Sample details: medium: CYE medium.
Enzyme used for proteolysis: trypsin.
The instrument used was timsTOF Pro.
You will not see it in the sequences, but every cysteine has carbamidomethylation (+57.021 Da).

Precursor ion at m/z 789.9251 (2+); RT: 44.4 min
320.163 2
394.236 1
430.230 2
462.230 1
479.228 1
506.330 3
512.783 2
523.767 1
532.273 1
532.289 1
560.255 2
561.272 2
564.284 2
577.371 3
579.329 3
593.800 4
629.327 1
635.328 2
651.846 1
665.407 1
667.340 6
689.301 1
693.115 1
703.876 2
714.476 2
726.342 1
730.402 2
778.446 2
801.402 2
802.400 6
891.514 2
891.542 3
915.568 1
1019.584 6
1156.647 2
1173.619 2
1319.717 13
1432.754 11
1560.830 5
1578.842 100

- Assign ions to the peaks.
  * 506.330 = y4
* 532.273 = a4
* 560.255 = b4
* 577.371 = y5
* 593.800 = b10(2+)
* 651.846 = y11-NH3(2+)
* 667.340 = b11(2+)
* 778.446 = y7
* 801.402 = b6
* 891.542 = y8
* 1019.584 = y9
* 1156.647 = y10
* 1319.717 = y11
* 1432.754 = b12
* 1578.842 = prec

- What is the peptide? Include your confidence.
  - MKYHQINSALFVK (0.99)

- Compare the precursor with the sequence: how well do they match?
  -2.0 ppm, based on a calculated m/z of 789.9267.

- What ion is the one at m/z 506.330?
  The ion at m/z 506.330 is y4, corresponding to the last 4 residues (LFVK), charge 1+.

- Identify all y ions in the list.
  y4, y5, y7, y8, y9, y10 and y11.

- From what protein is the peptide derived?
  Xaa-Pro aminopeptidase (BKM63_04625, A0A1J7CPI7), residues 1 to 13; it is shared, with other genes numbering 1.